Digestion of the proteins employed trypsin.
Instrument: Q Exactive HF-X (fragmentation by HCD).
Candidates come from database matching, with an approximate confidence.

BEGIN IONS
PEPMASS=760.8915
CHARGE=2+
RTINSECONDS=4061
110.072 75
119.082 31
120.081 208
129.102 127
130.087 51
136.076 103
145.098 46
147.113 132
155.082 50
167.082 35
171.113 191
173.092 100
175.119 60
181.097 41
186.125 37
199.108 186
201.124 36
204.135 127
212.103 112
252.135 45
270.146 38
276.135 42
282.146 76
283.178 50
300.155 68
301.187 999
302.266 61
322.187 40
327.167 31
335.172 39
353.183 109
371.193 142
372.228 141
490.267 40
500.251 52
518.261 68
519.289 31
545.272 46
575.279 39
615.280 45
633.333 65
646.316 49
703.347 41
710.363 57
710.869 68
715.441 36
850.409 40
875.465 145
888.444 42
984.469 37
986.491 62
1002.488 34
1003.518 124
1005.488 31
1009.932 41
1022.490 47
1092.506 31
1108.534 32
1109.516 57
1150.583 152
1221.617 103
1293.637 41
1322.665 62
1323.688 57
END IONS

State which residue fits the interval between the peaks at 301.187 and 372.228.
The distance between the peaks is 71.041, which fits the residue mass of alanine (A), 71.037.

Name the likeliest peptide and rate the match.
  TPTAFQLENFAPGK (prob. 0.99)

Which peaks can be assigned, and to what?
m/z 120.081: F immonium
m/z 129.102: y1-H2O
m/z 130.087: y1-NH3
m/z 145.098: internal TA-CO
m/z 147.113: y1
m/z 155.082: internal PG
m/z 171.113: a2
m/z 173.092: internal TA
m/z 181.097: b2-H2O
m/z 186.125: y2-H2O
m/z 199.108: b2
m/z 204.135: y2
m/z 252.135: internal PTA-H2O
m/z 270.146: internal PTA
m/z 276.135: internal FQ
m/z 282.146: b3-H2O
m/z 283.178: y3-H2O
m/z 300.155: b3
m/z 301.187: y3
m/z 353.183: b4-H2O
m/z 371.193: b4
m/z 372.228: y4
m/z 490.267: a5
m/z 500.251: b5-H2O
m/z 518.261: b5
m/z 519.289: y5
m/z 545.272: internal PTAFQ
m/z 633.333: y6
m/z 646.316: b6
m/z 710.363: y13 2+
m/z 710.869: y13 2+ M+1
m/z 875.465: y8
m/z 888.444: b8
m/z 984.469: b9-H2O
m/z 986.491: y9-NH3
m/z 1002.488: b9
m/z 1003.518: y9
m/z 1150.583: y10
m/z 1221.617: y11
m/z 1322.665: y12

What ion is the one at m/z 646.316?
m/z 646.316 is identified as b6, representing the first 6 residues (TPTAFQ), charge 1+.

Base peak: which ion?
You are looking at y3 at m/z 301.187, which corresponds to the last 3 residues (PGK), charge 1+.

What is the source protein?
PhoD-like phosphatase metallophosphatase domain-containing protein (Esi_0166_0065, D7FMC9), residues 21 to 34.